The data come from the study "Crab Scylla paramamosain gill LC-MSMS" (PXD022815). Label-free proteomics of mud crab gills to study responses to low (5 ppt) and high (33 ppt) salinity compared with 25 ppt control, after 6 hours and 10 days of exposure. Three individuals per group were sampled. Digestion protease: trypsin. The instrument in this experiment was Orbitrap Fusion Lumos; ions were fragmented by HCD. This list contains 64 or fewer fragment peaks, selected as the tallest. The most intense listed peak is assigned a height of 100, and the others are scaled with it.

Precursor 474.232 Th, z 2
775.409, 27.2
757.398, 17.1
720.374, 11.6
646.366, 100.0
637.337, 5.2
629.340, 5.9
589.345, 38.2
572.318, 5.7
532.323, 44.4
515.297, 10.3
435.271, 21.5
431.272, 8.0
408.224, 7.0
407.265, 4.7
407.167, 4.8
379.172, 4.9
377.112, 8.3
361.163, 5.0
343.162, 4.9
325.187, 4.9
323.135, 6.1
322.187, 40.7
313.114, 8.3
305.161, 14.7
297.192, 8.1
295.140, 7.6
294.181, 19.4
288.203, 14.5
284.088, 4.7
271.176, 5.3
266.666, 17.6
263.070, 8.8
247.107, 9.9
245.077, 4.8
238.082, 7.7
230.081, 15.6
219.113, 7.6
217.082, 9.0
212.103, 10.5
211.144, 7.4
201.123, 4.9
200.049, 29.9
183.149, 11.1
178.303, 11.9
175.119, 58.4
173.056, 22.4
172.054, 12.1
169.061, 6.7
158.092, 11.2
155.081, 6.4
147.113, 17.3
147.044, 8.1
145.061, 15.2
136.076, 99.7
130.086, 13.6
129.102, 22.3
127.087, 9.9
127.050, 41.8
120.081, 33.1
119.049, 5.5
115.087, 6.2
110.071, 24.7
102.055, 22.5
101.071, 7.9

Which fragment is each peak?
y1 at 175.119; y2 at 322.187; y3 at 435.271; y4 at 532.323; y4 2+ at 266.666; y5 at 589.345; y6 at 646.366; y7 at 775.409; b2 at 173.056; y1-NH3 at 158.092; y2-NH3 at 305.161; y4-NH3 at 515.297; y5-NH3 at 572.318; y6-NH3 at 629.340; y7-H2O at 757.398; b3-H2O at 284.088; a2 at 145.061; GP-CO internal at 127.087; GP internal at 155.081; PL-CO internal at 183.149; PL internal at 211.144; GGP internal at 212.103; DE-CO internal at 217.082; DE internal at 245.077; GGPL internal at 325.187; imm(E) at 102.055; imm(F) at 120.081

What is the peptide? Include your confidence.
GDEGGPLFR - 0.99

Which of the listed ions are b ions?
b2.

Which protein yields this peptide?
ShKT domain-containing protein (O3P69_007357, A0AAW0V403), residues 469 to 477.